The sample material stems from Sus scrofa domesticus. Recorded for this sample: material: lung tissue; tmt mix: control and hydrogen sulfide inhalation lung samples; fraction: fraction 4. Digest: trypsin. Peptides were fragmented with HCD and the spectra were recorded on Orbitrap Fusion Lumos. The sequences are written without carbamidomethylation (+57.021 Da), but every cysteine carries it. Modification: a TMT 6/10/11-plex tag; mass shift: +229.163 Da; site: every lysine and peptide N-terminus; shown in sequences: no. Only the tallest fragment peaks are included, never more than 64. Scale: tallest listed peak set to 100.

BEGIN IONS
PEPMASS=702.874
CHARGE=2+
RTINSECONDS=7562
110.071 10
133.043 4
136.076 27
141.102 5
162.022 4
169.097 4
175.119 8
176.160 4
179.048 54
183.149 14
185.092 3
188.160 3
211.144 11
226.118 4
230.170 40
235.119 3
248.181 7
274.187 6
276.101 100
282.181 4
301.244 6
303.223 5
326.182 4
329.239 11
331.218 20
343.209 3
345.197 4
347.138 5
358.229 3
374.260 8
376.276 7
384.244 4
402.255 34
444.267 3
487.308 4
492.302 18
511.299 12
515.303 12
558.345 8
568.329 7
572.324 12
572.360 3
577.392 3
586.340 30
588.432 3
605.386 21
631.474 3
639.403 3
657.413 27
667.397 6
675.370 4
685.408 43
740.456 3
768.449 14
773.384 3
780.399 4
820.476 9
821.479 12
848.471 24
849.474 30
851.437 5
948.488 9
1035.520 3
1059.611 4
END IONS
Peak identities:
- 133.043: C(cam) immonium
- 136.076: Y immonium
- 141.102: int(AP-CO)
- 169.097: int(AP)
- 179.048: y1
- 183.149: int(PL-CO)
- 185.092: int(PS)
- 211.144: int(PL)
- 230.170: tag ion
- 276.101: y2
- 282.181: int(PLA)
- 303.223: a1
- 331.218: b1
- 347.138: y3
- 374.260: a2
- 384.244: b2-H2O
- 402.255: b2
- 558.345: a4
- 568.329: b4-H2O
- 586.340: b4
- 657.413: a5
- 667.397: b5-H2O
- 685.408: b5
- 820.476: a6
- 848.471: b6
Interpretation: TAPSVYPLAPC
Chance of being right: 0.99
Also possible: none
Mods: only the fixed ones
Monoisotopic mass: 1403.7322 Da
Intensity explained: 64%
Cleavages seen: 8 of 10
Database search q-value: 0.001
Measured neutral mass: 1403.733 Da
Specificity: one end was not made by the enzyme
Stretches of unproven order: P3-S4, P7-L8